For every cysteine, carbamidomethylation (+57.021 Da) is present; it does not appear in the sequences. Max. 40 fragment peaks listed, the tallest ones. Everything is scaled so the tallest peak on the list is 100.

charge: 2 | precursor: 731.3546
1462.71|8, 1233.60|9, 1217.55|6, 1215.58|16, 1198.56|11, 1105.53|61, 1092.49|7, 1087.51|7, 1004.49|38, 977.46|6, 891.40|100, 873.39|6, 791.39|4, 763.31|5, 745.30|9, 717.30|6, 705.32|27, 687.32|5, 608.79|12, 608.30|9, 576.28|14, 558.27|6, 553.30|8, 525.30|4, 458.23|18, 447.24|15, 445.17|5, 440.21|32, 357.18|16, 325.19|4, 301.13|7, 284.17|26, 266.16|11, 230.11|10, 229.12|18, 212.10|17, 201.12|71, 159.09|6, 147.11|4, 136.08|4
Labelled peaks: 136.08 -> imm. Y | 147.11 -> y_1 | 159.09 -> imm. W | 201.12 -> a_2 | 212.10 -> int. QT-H2O | 229.12 -> b_2 | 230.11 -> int. QT | 266.16 -> y_2-H2O | 284.17 -> y_2 | 301.13 -> int. YH | 357.18 -> b_3 | 440.21 -> b_4-H2O | 445.17 -> int. WEE | 447.24 -> y_3 | 458.23 -> b_4 | 553.30 -> b_5-H2O | 558.27 -> y_4-H2O | 576.28 -> y_4 | 608.79 -> y_9-NH3++ | 687.32 -> y_5-H2O | 705.32 -> y_5 | 873.39 -> y_6-H2O | 891.40 -> y_6 | 1004.49 -> y_7 | 1105.53 -> y_8 | 1215.58 -> y_9-H2O | 1233.60 -> y_9
Sequence: DIQTIWEEYHK
Match confidence: confident
Molecular formula: C67H96N16O21
Theoretical neutral mass: 1460.6936 Da
Precursor mass error: +0.7 ppm
Share of listed intensity explained: 87%
Bond coverage: 9 of 10
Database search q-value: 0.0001
Neutral mass: 1460.695 Da
Order taken from the database: D1-I2

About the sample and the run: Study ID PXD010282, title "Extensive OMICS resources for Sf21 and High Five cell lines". The study covers Spodoptera frugiperda and Trichoplusia ni. Experimental condition: strain: High Five; material: cells; extract: tryptic peptides, high pH reversed-phase prefractionated; method: MaxQuant Andromeda peak list, HCD FTMS. The proteins underwent trypsin digestion. Charge deconvolution was applied to those fragments whose charge was readable.